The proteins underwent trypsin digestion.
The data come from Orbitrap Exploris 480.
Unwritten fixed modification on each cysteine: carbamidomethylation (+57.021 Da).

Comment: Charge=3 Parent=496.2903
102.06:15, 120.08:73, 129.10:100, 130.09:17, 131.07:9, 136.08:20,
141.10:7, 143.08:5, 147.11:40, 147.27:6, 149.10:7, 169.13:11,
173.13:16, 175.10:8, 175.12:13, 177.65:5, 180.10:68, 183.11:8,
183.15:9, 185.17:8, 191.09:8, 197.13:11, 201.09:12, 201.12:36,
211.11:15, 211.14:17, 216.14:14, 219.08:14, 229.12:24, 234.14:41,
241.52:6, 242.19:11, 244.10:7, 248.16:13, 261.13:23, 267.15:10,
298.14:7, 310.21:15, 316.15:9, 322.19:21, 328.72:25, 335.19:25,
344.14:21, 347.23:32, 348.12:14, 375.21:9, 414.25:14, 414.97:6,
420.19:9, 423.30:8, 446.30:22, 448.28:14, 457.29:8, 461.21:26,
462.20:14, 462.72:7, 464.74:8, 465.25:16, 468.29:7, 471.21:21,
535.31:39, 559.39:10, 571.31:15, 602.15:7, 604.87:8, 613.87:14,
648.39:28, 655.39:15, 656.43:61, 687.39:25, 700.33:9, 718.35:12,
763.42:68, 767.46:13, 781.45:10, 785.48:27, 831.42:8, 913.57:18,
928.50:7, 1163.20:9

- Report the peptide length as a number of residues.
  Residue count: 13.

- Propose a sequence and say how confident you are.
  IM(ox)AELKEPLVLSK (high, 99%)

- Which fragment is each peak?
  147.11: y1; 234.14: y2; 347.23: y3; 446.30: y4; 559.39: y5; 656.43: y6; 328.72: y6^2; 785.48: y7; 913.57: y8; 457.29: y8^2; 613.87: y11^2; 687.39: y12^2; 261.13: b2; 461.21: b4; 831.42: b7; 464.74: b8^2; 129.10: y1-18; 130.09: y1-17; 216.14: y2-18; 767.46: y7-18; 604.87: y11-18^2; 655.39: y12-64^2; 197.13: b2-64; 310.21: int. PLV; 348.12: int. M(ox)AE; 423.30: int. PLVL; 468.29: int. LKEP; 102.06: imm E

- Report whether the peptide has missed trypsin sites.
  It contains 1, located after K6.

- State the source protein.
  Small ribosomal subunit protein uS15m (MRPS28, P21771), residues 79 to 91.